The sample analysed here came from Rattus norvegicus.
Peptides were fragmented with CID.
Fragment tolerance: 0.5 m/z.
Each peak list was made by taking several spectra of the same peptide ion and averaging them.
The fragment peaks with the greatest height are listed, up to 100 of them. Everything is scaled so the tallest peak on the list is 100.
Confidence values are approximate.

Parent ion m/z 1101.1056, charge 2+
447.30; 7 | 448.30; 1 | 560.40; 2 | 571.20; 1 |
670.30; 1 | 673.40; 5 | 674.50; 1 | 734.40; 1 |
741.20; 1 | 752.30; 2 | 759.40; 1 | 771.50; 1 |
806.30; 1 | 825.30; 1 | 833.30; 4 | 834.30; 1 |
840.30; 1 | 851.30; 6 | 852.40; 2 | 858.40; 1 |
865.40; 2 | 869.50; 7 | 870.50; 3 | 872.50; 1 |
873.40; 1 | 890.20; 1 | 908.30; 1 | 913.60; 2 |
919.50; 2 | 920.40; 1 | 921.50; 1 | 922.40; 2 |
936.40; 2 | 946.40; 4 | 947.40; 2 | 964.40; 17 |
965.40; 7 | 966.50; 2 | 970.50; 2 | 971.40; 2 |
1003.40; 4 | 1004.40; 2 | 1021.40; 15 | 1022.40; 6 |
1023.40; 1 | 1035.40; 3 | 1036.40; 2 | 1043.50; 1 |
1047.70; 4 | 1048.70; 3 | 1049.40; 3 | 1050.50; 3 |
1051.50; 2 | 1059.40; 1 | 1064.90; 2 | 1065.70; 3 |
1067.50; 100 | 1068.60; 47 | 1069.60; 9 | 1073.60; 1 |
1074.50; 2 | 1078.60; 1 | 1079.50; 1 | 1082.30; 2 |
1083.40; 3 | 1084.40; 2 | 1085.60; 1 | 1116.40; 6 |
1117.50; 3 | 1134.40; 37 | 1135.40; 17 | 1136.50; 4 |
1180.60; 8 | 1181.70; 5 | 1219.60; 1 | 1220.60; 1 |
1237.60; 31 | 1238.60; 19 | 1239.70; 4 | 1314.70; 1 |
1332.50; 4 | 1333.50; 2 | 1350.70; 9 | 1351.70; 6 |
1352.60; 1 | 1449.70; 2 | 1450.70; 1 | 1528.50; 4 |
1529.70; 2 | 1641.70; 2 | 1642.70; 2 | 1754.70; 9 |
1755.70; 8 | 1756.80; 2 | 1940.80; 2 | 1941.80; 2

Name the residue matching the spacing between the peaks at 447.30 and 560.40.
The step is 113.10; leucine or isoleucine (L/I) has residue mass 113.08 and matches it.

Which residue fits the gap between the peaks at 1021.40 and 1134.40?
Peak-to-peak difference 113.00; matches leucine or isoleucine (L/I), residue mass 113.08.

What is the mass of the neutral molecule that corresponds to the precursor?
That works out to 2200.197 Da: (m/z − 1.00728) × 2.

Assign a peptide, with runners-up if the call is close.
VYLSC[Carbamidomethyl]EVIGIPTPVLIWNK [99%]

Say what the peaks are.
m/z 447.30: y(3)+
m/z 448.30: y(3)+ iso1
m/z 560.40: y(4)+
m/z 673.40: y(5)+
m/z 674.50: y(5)+ iso1
m/z 833.30: b(7)-H2O+
m/z 834.30: b(7)-H2O+ iso1
m/z 851.30: b(7)+
m/z 869.50: y(7)+
m/z 870.50: y(7)+ iso1
m/z 946.40: b(8)-H2O+
m/z 947.40: b(8)-H2O+ iso1
m/z 964.40: b(8)+
m/z 965.40: b(8)+ iso1
m/z 970.50: y(8)+
m/z 1003.40: b(9)-H2O+
m/z 1021.40: b(9)+
m/z 1022.40: b(9)+ iso1
m/z 1050.50: y(9)-NH3+
m/z 1051.50: y(9)-NH3+ iso1
m/z 1067.50: y(9)+
m/z 1068.60: y(9)+ iso1
m/z 1116.40: b(10)-H2O+
m/z 1134.40: b(10)+
m/z 1135.40: b(10)+ iso1
m/z 1180.60: y(10)+
m/z 1181.70: y(10)+ iso1
m/z 1237.60: y(11)+
m/z 1238.60: y(11)+ iso1
m/z 1332.50: b(12)+
m/z 1333.50: b(12)+ iso1
m/z 1350.70: y(12)+
m/z 1351.70: y(12)+ iso1
m/z 1641.70: b(15)+
m/z 1642.70: b(15)+ iso1
m/z 1754.70: b(16)+
m/z 1755.70: b(16)+ iso1

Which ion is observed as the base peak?
m/z: 1067.50 | Ion: y(9)+ | Description: the last 9 residues (PTPVLIWNK), charge 1+

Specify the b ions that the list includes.
b7, b8, b9, b10, b12, b15 and b16.

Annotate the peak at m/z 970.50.
m/z 970.50 is labelled y(8)+, which refers to the last 8 residues (TPVLIWNK), charge 1+.